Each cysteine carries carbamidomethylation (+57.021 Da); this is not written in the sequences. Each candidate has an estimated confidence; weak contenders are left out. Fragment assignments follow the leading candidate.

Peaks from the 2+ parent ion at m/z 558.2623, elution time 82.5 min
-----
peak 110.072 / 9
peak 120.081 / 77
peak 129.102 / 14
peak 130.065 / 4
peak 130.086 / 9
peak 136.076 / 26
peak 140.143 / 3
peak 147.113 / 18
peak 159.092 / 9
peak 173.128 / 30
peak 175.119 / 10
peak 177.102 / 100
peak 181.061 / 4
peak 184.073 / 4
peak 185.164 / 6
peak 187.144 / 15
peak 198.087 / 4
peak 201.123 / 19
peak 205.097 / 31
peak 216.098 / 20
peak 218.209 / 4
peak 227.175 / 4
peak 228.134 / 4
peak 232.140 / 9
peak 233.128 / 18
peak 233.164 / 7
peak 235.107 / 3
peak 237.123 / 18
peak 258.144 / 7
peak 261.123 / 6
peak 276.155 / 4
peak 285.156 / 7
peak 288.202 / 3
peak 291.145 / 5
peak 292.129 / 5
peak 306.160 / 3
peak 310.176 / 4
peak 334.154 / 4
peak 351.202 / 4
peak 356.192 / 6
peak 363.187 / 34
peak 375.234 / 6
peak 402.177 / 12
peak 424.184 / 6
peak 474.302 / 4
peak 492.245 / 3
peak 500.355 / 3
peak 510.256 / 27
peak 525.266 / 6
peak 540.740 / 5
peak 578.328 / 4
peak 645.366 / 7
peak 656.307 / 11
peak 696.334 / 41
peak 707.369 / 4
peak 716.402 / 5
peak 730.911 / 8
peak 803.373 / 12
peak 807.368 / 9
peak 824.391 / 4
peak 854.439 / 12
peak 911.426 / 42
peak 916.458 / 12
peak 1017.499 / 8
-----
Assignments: y1 +K (147.11) | y2 +E (276.16) | y3 +S (363.19) | y4 +F (510.26) | y5 +W (696.33) | y6 +Q (824.39) | y7 +S (911.43) | b2 +GF (205.10) | b3 +S (292.13) | y1-H2O (129.10) | y1-NH3 (130.09) | y2-H2O (258.14) | y4-H2O (492.25) | y6-NH3 (807.37) | b4-H2O (402.18) | a2 (177.10) | SQ-H2O internal (198.09) | SQ internal (216.10) | FS internal (235.11) | WF-CO internal (306.16) | WF internal (334.15) | imm. F (120.08) | imm. W (159.09)
Match: GFSQWFSEK (prob. 0.99)
Modified residues: none | Chemical formula: C53H70N12O15 | Calculated mass: 1114.5084 Da | Mass error: +1.5 ppm | Explained intensity: 58% | Backbone bonds with an ion: 7 of 8 | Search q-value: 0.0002 | Species: Phaffia rhodozyma

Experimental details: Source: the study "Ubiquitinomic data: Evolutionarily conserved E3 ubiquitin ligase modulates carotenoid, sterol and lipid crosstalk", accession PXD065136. Organism of origin: Phaffia rhodozyma. Sample details: strain: CBS 6938; genotype: wild type; material: cells; time: 12 h culture; extract: K-ε-GG ubiquitin remnant peptide enrichment. The peptides come from proteins digested with trypsin. Fragmentation: HCD; instrument: Q Exactive HF-X.